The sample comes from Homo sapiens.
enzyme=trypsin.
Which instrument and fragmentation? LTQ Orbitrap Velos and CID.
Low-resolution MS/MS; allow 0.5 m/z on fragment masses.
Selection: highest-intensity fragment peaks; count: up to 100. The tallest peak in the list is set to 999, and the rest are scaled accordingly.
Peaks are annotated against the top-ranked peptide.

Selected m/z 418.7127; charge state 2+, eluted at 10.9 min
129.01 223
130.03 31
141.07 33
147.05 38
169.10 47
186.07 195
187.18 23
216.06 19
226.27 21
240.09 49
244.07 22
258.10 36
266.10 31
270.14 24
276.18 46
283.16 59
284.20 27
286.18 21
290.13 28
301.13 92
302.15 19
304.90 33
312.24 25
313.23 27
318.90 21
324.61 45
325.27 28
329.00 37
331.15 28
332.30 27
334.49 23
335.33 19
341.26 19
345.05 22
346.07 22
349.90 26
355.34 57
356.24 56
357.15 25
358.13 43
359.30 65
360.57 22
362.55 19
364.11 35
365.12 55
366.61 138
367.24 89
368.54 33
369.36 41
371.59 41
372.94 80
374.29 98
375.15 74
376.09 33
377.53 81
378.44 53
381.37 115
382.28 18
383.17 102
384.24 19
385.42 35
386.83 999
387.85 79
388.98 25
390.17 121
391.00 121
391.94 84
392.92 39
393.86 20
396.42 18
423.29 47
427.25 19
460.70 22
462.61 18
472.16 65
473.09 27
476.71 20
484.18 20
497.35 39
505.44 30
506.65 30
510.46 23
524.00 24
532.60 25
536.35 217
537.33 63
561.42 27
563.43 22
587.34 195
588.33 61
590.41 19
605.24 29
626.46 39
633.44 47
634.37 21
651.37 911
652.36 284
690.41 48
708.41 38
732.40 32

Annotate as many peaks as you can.
147.05 y1 +K | 276.18 y2 +E | 423.29 y3 +M[+15.9949] | 536.35 y4 +L | 651.37 y5 +D | 390.17 y6^2+ +K | 186.07 b2 +GK | 301.13 b3 +D | 561.42 b5 +LM[+15.9949] | 690.41 b6 +E | 129.01 y1-18 | 381.37 y6-18^2+ | 169.10 b2-17 | 283.16 b3-18 | 537.33 y4 isotope | 652.36 y5 isotope

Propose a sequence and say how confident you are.
GKDLM[+15.9949]EK (firm)

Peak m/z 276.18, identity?
m/z: 276.18 | Ion: y2 | Description: the last 2 residues (EK), charge 1+

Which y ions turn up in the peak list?
y1, y2, y3, y4, y5 and y6.

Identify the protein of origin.
Apolipoprotein A-II (APOA2, P02652), residues 45 to 51.

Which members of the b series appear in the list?
b2, b3, b5 and b6.